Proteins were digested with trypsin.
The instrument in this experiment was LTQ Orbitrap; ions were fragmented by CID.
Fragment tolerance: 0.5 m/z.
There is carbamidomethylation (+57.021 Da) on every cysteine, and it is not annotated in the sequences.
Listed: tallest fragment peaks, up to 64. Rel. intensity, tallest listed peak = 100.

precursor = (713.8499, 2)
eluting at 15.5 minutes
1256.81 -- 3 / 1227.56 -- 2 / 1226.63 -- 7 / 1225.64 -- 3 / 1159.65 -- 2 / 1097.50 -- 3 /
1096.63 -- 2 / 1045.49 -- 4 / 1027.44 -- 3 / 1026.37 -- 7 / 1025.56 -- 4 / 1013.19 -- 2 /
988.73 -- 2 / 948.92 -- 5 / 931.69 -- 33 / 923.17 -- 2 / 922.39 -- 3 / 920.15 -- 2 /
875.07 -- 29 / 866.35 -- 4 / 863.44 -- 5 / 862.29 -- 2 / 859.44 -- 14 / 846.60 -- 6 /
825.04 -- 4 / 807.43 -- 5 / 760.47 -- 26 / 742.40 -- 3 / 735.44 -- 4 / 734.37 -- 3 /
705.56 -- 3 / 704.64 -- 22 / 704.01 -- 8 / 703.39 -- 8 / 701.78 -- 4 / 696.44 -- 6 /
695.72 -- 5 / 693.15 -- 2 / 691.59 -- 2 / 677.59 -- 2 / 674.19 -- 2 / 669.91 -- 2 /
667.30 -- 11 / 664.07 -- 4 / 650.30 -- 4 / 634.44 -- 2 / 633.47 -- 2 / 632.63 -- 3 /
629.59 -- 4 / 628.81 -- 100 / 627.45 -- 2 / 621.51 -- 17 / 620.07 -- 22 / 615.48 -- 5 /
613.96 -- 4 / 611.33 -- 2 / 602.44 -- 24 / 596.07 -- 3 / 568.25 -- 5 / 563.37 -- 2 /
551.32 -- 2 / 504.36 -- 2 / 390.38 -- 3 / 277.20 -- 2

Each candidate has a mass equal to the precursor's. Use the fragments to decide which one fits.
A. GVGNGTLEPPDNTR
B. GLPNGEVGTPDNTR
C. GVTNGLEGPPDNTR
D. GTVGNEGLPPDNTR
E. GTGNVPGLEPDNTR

Answer: B, GLPNGEVGTPDNTR.

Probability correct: 99%
Labelled peaks:
  551.32 b6-17
  568.25 b6
  602.44 y5
  620.07 y12-18(2+)
  628.81 y12(2+)
  650.30 b7-17
  667.30 b7
  703.39 y6
  704.64 precursor-18(2+)
  742.40 y7-18
  760.47 y7
  807.43 b9-18
  859.44 y8
  922.39 b10
  1045.49 y10